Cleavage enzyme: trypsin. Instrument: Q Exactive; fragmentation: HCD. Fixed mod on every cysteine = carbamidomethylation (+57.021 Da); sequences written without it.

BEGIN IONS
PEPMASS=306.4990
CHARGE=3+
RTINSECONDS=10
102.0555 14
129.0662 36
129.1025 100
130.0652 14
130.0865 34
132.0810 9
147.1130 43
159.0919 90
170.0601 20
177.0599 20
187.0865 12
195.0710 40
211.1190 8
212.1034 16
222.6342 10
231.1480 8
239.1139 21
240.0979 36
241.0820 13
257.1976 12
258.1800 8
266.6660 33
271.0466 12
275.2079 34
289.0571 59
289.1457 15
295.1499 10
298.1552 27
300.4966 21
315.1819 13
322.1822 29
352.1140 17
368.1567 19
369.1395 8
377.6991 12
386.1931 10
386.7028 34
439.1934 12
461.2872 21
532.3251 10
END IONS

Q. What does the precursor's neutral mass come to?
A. 916.475 Da, i.e. (m/z − 1.00728) × 3.

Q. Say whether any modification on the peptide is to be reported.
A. No modification to report.

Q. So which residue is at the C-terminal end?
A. K = lysine.

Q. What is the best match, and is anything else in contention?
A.
  QQEAWKK, probability 99%

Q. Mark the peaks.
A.
102.0555: Imm-E
129.1025: y1-H2O+
130.0865: y1-NH3+
147.1130: y1+
159.0919: Imm-W
222.6342: y3-NH3++
231.1480: y3++
239.1139: b2-H2O+
240.0979: b2-NH3+
257.1976: y2-H2O+
258.1800: y2-NH3+
266.6660: y4++
275.2079: y2+
300.4966: p-H2O+++
315.1819: int. WK
322.1822: y5-H2O++
368.1567: b3-H2O+
369.1395: b3-NH3+
386.1931: b6++
386.7028: y6-NH3++
439.1934: b4-H2O+
461.2872: y3+
532.3251: y4+